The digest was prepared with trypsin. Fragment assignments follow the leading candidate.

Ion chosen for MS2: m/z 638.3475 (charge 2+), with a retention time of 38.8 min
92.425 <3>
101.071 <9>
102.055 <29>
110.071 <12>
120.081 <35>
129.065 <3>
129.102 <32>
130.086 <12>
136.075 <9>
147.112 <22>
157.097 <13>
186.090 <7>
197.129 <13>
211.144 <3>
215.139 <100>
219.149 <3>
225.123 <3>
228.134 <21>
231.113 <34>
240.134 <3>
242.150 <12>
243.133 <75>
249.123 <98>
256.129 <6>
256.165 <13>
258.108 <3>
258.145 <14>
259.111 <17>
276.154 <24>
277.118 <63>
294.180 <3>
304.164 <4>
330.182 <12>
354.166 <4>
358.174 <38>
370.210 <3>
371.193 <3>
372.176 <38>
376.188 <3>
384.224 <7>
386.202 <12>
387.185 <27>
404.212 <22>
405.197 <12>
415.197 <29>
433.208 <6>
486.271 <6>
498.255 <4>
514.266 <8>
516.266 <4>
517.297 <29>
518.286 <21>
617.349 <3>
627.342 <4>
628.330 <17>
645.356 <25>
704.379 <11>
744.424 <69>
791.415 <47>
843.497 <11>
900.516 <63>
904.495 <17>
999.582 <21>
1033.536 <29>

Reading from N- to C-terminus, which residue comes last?
K (lysine).

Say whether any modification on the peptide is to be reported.
Modifications to report: none.

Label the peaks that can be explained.
101.071  Q immonium
102.055  a1+
120.081  F immonium
129.102  y1-H2O+
130.086  y1-NH3+
147.112  y1+
157.097  int(VG)
228.134  int(VQ)
242.150  int(QI)
249.123  a2+
256.165  int(VGV)
258.108  int(QE)
258.145  y2-H2O+
259.111  b2-H2O+
276.154  y2+
277.118  b2+
304.164  int(FVG)
358.174  b3-H2O+
370.210  int(QIQ)
371.193  int(IQE)
376.188  b3+
384.224  int(GVVQ)
386.202  y3-H2O+
387.185  y3-NH3+
404.212  y3+
415.197  b4-H2O+
433.208  b4+
514.266  b5-H2O+
517.297  y4+
627.342  y5-H2O+
628.330  y5-NH3+
645.356  y5+
744.424  y6+
843.497  y7+
900.516  y8+
999.582  y9+

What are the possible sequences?
EFVGVVQIQEK
Assignment confidence: 90%
Looks chimeric with: LEEISSVIEEK [z=2] - b2+ 243.133, b3+ 372.176, y3+ 405.197, y5+ 617.349, y6+ 704.379, y7+ 791.415, y8+ 904.495, y9+ 1033.536